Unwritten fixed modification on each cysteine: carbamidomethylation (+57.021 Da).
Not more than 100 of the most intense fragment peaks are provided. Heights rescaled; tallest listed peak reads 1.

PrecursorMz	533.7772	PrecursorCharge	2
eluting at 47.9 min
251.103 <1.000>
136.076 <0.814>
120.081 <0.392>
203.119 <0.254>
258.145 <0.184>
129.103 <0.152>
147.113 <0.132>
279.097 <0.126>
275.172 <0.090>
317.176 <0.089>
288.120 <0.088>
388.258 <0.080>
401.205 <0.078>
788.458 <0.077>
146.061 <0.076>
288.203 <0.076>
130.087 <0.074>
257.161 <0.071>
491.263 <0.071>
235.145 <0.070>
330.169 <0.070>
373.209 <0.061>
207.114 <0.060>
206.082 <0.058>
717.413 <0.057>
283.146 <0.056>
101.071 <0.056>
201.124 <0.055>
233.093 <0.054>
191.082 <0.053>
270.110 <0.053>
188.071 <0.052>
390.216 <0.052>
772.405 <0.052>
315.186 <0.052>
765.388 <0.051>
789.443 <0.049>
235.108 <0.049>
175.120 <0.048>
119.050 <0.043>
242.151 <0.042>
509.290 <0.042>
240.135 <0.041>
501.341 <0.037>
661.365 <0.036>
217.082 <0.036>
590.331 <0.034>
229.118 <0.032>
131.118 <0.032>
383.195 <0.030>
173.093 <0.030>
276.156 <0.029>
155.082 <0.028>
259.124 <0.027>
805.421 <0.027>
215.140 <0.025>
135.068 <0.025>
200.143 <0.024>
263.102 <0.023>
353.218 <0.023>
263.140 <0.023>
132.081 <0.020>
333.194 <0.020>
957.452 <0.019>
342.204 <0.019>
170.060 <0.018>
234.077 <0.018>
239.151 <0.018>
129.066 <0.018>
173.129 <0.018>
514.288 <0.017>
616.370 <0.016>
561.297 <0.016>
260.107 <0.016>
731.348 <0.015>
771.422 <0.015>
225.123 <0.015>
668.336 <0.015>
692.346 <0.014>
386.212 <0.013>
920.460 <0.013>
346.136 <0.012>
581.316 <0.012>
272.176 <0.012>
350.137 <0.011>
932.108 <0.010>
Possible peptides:
* DYATDILQK | secure, 99%
Chemical formula: C47H75N11O17; Monoisotopic mass: 1065.5342 Da; Matched intensity: 60%; Backbone bonds with an ion: 7 of 8; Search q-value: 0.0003; Protein match: Uncharacterized protein (HMPREF9195_00261, A0AA87NTA1); Location: 80-88
Assigned peaks: 101.071 [Q immonium] | 129.103 [y1-H2O] | 130.087 [y1-NH3] | 136.076 [Y immonium] | 147.113 [y1] | 155.082 [int(AT-H2O)] | 173.093 [int(AT)] | 201.124 [int(DI-CO)] | 207.114 [int(YA-CO)] | 217.082 [int(TD)] | 229.118 [int(DI)] | 235.108 [int(YA)] | 242.151 [int(LQ)] | 251.103 [a2] | 257.161 [y2-H2O] | 258.145 [y2-NH3] | 270.110 [int(ATD-H2O)] | 275.172 [y2] | 279.097 [b2] | 288.120 [int(ATD)] | 330.169 [int(TDI)] | 342.204 [int(DIL)] | 350.137 [b3] | 386.212 [y7-NH3 2+] | 388.258 [y3] | 401.205 [int(ATDI)] | 501.341 [y4] | 616.370 [y5] | 717.413 [y6] | 771.422 [y7-NH3] | 788.458 [y7]

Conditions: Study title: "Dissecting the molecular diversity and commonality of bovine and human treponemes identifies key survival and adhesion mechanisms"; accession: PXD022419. Experimental condition: organism: Treponema sp. T19; material: cell pellet. The protease used was trypsin. Instrument of acquisition: Q Exactive.